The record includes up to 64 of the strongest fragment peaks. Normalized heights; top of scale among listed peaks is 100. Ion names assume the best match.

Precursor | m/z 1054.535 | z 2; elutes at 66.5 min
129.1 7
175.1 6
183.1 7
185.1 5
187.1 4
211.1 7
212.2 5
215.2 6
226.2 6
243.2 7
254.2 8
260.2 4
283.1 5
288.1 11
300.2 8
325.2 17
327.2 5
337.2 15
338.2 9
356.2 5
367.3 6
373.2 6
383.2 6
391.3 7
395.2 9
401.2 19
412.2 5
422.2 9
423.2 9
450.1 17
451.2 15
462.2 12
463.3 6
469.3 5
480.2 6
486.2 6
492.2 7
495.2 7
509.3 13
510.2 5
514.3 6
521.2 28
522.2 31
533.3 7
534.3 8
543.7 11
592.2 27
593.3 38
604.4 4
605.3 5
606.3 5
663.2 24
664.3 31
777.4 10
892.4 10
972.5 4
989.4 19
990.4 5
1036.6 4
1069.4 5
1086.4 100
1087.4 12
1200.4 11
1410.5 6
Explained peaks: 175.1 -> y1 +R, 892.4 -> y8, 989.4 -> y9 +P, 1086.4 -> y10 +P, 543.7 -> y10 2+, 1200.4 -> y11 +N, 1410.5 -> y13 +PL, 215.2 -> b2 +LT, 401.2 -> b4 +GE, 514.3 -> b5 +L, 972.5 -> y9-NH3, 1069.4 -> y10-NH3, 254.2 -> b3-H2O, 383.2 -> b4-H2O, 593.3 -> b6-H2O, 777.4 -> b8-H2O, 187.1 -> a2, 373.2 -> a4, 486.2 -> a5, 990.4 -> y9 isotope, 1087.4 -> y10 isotope
Suggested sequence: LTGELPSPLNPPPGC(cam)AFNAR
Reliability: 90%
Modified residues: carbamidomethylation on C15 | Molecular formula: C93H146N26O28S | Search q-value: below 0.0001 | Residues whose order the peaks leave open: L1-T2, G3-E4, P6-S7, P8-L9, P13-A19

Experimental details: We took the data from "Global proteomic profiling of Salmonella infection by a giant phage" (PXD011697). Origin (species): Salmonella phage SPN3US. The digestion used trypsin. For these measurements the instrument was Orbitrap Fusion Lumos. MS2 resolution: low (0.5 m/z tolerance).